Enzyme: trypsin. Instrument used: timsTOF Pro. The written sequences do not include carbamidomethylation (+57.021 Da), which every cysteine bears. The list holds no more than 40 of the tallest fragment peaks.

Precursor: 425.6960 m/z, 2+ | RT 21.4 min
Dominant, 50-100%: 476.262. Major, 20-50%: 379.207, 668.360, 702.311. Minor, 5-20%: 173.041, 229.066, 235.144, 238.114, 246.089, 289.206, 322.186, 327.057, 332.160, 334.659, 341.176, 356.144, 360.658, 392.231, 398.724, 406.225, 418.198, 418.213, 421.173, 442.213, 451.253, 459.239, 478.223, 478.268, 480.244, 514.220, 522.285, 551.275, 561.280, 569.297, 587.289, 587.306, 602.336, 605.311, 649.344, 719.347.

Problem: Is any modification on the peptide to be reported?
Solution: No modifications to list.

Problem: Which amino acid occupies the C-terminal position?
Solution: Residue: arginine (R).

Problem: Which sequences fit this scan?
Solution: MNEPGFR
Match probability: 99%

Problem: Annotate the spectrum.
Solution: 229.066: b2-NH3, 246.089: b2, 322.186: y2, 379.207: y3, 459.239: y4-NH3, 476.262: y4, 587.289: y5-H2O, 605.311: y5, 702.311: y6-NH3, 719.347: y6